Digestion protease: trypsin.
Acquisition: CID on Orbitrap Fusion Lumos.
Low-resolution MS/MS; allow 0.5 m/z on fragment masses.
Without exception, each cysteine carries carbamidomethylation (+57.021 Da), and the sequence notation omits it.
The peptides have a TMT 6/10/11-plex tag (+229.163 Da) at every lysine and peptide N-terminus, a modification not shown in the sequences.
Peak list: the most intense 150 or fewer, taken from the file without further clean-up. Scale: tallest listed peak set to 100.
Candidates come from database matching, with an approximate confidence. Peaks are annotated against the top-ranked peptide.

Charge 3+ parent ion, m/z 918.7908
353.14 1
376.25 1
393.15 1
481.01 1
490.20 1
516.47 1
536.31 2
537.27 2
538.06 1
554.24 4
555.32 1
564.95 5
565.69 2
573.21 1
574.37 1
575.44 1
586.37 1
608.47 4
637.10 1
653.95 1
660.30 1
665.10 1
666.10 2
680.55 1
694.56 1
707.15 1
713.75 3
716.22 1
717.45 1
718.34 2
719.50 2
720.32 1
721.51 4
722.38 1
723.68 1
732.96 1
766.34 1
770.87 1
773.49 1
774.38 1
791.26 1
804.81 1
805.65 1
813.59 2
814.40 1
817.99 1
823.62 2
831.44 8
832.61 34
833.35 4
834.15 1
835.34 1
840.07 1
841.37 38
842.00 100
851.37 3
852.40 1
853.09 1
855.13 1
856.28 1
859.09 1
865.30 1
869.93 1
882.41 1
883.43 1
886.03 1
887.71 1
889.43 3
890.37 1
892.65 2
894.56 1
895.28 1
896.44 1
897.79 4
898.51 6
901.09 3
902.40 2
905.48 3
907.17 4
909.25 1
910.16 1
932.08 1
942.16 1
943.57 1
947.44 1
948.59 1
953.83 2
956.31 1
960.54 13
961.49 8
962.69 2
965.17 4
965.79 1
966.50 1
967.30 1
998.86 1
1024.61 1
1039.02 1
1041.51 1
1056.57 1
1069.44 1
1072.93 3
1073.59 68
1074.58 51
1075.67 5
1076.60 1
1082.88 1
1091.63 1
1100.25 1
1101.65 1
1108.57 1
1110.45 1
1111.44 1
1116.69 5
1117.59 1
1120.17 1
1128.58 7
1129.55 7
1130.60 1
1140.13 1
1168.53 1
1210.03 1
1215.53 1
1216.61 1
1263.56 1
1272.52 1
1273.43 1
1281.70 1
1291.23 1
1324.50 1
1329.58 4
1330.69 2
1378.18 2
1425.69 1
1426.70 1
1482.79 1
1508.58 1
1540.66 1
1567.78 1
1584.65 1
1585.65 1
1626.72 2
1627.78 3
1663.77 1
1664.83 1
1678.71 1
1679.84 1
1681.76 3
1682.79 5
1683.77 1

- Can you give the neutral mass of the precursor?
  Computed: 2753.351 Da. Method: (m/z − 1.00728) × 3.

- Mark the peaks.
  1128.58 [y14]; 564.95 [y14++]; 608.47 [y15++ +S]; 1329.58 [y17 +GG]; 1681.76 [y21]; 841.37 [y21++]; 718.34 [b4]; 1073.59 [b7 +LEL]; 1626.72 [b14]; 832.61 [y21-H2O++]; 960.54 [b6 or y12]; 1074.58 [b7 iso1]; 1129.55 [y14 iso1]; 1330.69 [y17 iso1]

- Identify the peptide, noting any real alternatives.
    MELDLELPPGTGGSPAEGGGSGGGGGLR [high, 98%]

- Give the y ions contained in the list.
  y14, y15, y17 and y21.